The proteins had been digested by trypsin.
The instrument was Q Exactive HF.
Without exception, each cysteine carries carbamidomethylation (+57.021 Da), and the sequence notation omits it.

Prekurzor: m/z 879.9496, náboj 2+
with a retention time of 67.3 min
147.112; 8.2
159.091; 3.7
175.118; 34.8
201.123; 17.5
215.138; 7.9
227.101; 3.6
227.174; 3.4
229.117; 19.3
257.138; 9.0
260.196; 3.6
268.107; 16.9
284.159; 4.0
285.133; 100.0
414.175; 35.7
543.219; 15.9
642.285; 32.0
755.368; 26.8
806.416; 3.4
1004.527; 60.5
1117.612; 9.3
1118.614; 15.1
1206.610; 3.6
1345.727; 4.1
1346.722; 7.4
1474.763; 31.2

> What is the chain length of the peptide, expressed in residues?
The peptide has 14 residues.

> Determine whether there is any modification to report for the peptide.
No, nothing to report.

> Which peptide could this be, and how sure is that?
#1 FHEEVIPEFLEELK (confidence 0.99)

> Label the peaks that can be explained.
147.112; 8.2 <y1>
159.091; 3.7 <none>
175.118; 34.8 <none>
201.123; 17.5 <internal EV-CO>
215.138; 7.9 <none>
227.101; 3.6 <internal PE>
227.174; 3.4 <none>
229.117; 19.3 <internal EV>
257.138; 9.0 <a2>
260.196; 3.6 <y2>
268.107; 16.9 <none>
284.159; 4.0 <none>
285.133; 100.0 <b2>
414.175; 35.7 <b3>
543.219; 15.9 <b4>
642.285; 32.0 <b5>
755.368; 26.8 <b6>
806.416; 3.4 <y13++>
1004.527; 60.5 <y8>
1117.612; 9.3 <y9>
1118.614; 15.1 <none>
1206.610; 3.6 <none>
1345.727; 4.1 <y11>
1346.722; 7.4 <none>
1474.763; 31.2 <y12>

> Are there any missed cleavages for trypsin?
Zero missed sites.

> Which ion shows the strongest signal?
Ion: b2. m/z: 285.133. Corresponds to the first 2 residues (FH), charge 1+.

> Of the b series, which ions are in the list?
b2, b3, b4, b5 and b6.